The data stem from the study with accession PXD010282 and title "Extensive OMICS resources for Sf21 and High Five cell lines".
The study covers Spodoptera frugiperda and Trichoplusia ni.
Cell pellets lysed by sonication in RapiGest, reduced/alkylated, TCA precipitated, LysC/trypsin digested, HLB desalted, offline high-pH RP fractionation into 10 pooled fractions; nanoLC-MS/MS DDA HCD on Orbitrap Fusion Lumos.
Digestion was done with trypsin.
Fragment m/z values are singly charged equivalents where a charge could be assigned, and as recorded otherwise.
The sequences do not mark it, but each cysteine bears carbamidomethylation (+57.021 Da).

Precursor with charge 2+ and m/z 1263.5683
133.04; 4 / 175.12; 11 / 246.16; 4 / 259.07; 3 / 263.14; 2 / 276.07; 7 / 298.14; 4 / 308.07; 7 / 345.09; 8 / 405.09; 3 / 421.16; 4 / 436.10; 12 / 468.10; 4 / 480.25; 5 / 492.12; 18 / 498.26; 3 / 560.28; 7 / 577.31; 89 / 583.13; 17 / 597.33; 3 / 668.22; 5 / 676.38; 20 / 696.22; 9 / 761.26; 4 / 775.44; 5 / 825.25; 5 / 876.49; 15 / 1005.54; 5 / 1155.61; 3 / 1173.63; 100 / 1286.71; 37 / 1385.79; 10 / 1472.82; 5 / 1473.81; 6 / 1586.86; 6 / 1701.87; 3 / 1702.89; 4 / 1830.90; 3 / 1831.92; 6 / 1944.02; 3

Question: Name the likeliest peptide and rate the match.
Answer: DCCM[Oxidation]IEDNSVLPAETVVPSFAR - 99%

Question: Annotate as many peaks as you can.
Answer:
  133.04 imm. C(cam)
  175.12 y1
  246.16 y2
  276.07 b2
  298.14 internal PAE
  308.07 internal CM[Oxidation]
  421.16 internal CM[Oxidation]I
  436.10 b3
  468.10 internal CCM[Oxidation]
  498.26 internal PAETV
  560.28 y5-NH3
  577.31 y5
  583.13 b4
  597.33 internal PAETVV
  668.22 a5
  676.38 y6
  696.22 b5
  761.26 b6-CH4SO
  775.44 y7
  825.25 b6
  876.49 y8
  1005.54 y9
  1155.61 y11-H2O
  1173.63 y11
  1286.71 y12
  1385.79 y13
  1472.82 y14
  1473.81 y14 isotope
  1586.86 y15
  1701.87 y16
  1702.89 y16 isotope
  1944.02 y18

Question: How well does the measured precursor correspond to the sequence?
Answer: Theoretical m/z = 1263.5691, thus error = -0.6 ppm.

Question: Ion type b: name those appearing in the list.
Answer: b2, b3, b4, b5 and b6.

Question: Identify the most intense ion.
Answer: m/z 1173.63 corresponds to y11, i.e. the last 11 residues (PAETVVPSFAR), charge 1+.